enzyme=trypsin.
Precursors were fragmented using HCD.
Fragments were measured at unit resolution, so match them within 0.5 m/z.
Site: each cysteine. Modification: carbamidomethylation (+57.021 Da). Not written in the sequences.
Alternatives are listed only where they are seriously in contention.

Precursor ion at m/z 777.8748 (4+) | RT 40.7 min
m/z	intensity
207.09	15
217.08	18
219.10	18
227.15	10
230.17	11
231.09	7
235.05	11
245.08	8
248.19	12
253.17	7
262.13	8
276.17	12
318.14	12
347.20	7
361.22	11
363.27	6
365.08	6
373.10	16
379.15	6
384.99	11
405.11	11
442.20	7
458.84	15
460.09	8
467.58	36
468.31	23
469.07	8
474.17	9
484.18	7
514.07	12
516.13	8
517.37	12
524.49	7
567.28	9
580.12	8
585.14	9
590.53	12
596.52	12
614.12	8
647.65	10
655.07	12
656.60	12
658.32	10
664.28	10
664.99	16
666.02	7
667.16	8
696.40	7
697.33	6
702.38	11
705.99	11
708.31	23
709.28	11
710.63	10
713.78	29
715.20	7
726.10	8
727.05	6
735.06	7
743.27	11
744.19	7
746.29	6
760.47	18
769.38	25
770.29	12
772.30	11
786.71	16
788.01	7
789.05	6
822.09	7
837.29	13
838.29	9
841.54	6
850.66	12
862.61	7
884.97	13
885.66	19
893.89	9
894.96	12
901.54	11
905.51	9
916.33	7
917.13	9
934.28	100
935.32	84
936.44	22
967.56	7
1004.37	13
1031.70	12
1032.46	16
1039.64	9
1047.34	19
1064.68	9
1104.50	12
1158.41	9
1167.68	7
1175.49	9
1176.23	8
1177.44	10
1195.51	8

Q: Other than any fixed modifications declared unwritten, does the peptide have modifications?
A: Negative.

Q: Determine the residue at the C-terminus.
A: Arginine (R)

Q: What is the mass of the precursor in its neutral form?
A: That works out to 3107.470 Da: (m/z − 1.00728) × 4.

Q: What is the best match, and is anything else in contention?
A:
1. KTPSAEEPKEETPFQSFQLPESSETER (0.99)

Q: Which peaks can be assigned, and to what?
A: {"230.17": "b(2)", "405.11": "y(3)", "467.58": "y(8) 2+", "516.13": "y(4)-H2O", "664.28": "b(12) 2+", "708.31": "y(6)", "709.28": "y(6) isotope", "743.27": "b(7)", "769.38": "y(13) 2+", "837.29": "y(7)", "838.29": "y(7) isotope", "850.66": "b(15) 2+", "893.89": "b(16) 2+", "916.33": "y(8)-H2O", "934.28": "y(8)", "967.56": "b(17) 2+", "1031.70": "b(18) 2+", "1047.34": "y(9)", "1158.41": "y(10)-NH3", "1175.49": "y(10)"}

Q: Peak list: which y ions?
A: y3, y6, y7, y8, y9, y10 and y13.

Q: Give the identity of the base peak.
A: m/z 934.28 represents y(8), namely the last 8 residues (PESSETER), charge 1+.

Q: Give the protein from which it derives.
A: Stage VI sporulation protein D (spoVID, P37963), residues 453 to 479.

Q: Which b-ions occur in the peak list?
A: b2, b7, b12, b15, b16, b17 and b18.